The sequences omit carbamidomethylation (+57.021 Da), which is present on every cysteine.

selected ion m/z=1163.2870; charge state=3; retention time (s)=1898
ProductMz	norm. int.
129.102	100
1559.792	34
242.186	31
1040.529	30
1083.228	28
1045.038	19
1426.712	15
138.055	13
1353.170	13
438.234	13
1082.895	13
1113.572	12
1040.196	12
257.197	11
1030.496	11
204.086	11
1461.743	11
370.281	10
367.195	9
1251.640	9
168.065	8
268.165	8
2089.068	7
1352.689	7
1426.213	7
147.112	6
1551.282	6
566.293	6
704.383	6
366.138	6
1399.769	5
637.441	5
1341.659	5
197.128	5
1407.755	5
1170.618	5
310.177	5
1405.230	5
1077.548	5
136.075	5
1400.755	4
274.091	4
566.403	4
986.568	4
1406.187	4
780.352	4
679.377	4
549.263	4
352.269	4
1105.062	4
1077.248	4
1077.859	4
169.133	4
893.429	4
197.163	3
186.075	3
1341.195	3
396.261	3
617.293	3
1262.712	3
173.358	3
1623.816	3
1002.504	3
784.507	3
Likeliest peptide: LKKPVAFSDYIHPVCLPDRETAASLLQAGYK
Estimated probability: 99%
Lower-ranked matches: none
PTMs: only the fixed ones | Chemical formula: C159H251N41O45S | Error: +1.7 ppm | Bond coverage: 16 of 30 | Source protein: Prothrombin (F2, P00734) | Protein's organism: Homo sapiens | Precursor neutral mass: 3486.839 Da
Peak identities: 129.102 [y1-H2O]; 136.075 [imm. Y]; 147.112 [y1]; 169.133 [internal PV-CO]; 197.128 [internal PV]; 242.186 [b2]; 257.197 [internal KK]; 268.165 [internal PVA]; 310.177 [y2]; 352.269 [b3-H2O]; 367.195 [y3]; 370.281 [b3]; 396.261 [internal KPVA]; 438.234 [y4]; 549.263 [y5-NH3]; 566.293 [y5]; 566.403 [b5]; 617.293 [internal PVAFSD]; 637.441 [b6]; 679.377 [y6]; 704.383 [y13(2+)]; 784.507 [b7]; 986.568 [b9]; 1040.196 [y28(3+)]; 1040.529 [y28(3+) isotope]; 1045.038 [y19(2+)]; 1082.895 [y29(3+)]; 1083.228 [y29(3+) isotope]; 1105.062 [y20-NH3(2+)]; 1113.572 [y20(2+)]; 1251.640 [y12]; 1262.712 [b11]; 1352.689 [y24(2+)]; 1399.769 [b12]; 1405.230 [b25(2+)]; 1407.755 [y13]; 1426.213 [y25(2+)]; 1426.712 [y25(2+) isotope]; 1461.743 [y26(2+)]; 1551.282 [y28-NH3(2+)]; 1559.792 [y28(2+)]; 1623.816 [y29(2+)]; 2089.068 [y19]

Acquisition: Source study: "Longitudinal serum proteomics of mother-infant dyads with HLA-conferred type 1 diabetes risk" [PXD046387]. The origin of the sample is Homo sapiens. Conditions of this sample: material: serum; clinical group: HLA-conferred type 1 diabetes risk; time: time of delivery. The proteins were cleaved with trypsin. Fragment spectra were generated by HCD and measured on Q Exactive HF.